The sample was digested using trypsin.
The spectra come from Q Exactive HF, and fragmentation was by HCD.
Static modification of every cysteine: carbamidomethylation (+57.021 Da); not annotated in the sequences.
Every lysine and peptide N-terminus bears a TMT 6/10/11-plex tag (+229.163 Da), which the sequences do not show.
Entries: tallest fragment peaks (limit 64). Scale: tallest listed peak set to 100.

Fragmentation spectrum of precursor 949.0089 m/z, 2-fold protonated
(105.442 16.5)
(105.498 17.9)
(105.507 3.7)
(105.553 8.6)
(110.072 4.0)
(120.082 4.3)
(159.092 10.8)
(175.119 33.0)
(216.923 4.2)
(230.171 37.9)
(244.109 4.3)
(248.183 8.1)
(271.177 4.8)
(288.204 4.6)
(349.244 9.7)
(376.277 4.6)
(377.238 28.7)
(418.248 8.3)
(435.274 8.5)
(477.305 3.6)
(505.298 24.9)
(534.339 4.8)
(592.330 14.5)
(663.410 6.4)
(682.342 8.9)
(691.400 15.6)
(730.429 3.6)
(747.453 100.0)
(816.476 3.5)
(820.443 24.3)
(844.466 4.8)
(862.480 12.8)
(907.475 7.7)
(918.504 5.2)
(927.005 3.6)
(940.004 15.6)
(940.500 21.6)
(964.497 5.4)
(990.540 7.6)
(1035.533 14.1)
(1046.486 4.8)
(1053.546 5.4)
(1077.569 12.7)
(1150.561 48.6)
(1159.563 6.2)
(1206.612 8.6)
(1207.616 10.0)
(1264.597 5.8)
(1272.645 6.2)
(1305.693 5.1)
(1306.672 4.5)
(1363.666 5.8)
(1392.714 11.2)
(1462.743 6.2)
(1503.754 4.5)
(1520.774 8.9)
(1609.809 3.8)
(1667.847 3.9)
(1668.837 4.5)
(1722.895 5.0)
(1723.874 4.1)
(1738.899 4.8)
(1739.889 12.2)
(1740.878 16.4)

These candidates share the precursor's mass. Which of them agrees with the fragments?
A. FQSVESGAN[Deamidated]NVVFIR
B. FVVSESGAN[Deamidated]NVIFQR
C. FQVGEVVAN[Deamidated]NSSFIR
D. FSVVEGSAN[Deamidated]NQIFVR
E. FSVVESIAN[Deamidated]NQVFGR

Answer: A (FQSVESGAN[Deamidated]NVVFIR). The number of matched b and y ions is 26 for A, 4 for B, 10 for C, 6 for D and 4 for E.

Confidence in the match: 0.99
Peaks accounted for:
- 747.453: y6
- 1150.561: b9
- 230.171: tag ion
- 175.119: y1
- 377.238: b1
- 505.298: b2
- 820.443: b5
- 940.500: parent-17^2+
- 691.400: b4
- 940.004: parent-18^2+
- 592.330: b3
- 1035.533: b8
- 862.480: y7
- 1077.569: y10
- 1392.714: y13
- 1207.616: y11 isotope
- 349.244: a1
- 1520.774: y14
- 1206.612: y11
- 435.274: y3
- 418.248: y3-17
- 907.475: b6
- 990.540: y9
- 1462.743: b12
- 1363.666: b11
- 1264.597: b10
- 964.497: b7
- 1305.693: y12
- 1722.895: b14
- 271.177: y2-17
- 534.339: y4
- 288.204: y2
- 1503.754: y14-17
- 120.082: Imm-F
- 1609.809: b13
- 730.429: y6-17
- 477.305: a2